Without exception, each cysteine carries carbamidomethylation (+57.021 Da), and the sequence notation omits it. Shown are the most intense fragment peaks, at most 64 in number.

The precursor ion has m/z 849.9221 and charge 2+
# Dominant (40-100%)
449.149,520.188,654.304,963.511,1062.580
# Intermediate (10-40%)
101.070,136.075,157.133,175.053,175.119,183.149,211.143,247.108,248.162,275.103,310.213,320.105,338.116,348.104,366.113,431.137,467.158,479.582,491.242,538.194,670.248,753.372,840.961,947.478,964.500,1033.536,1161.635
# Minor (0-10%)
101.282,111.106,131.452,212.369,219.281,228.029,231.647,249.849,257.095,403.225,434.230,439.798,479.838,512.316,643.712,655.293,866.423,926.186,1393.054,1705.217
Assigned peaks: 248.162 = y2+, 434.230 = y4+, 491.242 = y5+, 654.304 = y6+, 753.372 = y7+, 963.511 = y9+, 1062.580 = y10+, 1161.635 = y11+, 366.113 = b2+, 467.158 = b3+, 538.194 = b4+, 348.104 = b2-H2O+, 449.149 = b3-H2O+, 520.188 = b4-H2O+, 175.053 = a1+, 338.116 = a2+, 183.149 = int PL-CO, 211.143 = int PL, 310.213 = int VPL, 136.075 = imm. Y
Ranking:
1. [+42.0106]-CYTAVVPLVYGGETK (confidence 99%)
Formula: C77H119N17O24S
Theoretical neutral mass: 1697.8335 Da
Precursor error: -2.2 ppm
Explained intensity: 65%
Backbone bonds with an ion: 10 of 14
Precursor neutral mass: 1697.830 Da

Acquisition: Origin (species): Homo sapiens. Cleavage enzyme: trypsin. The fragments were produced by HCD.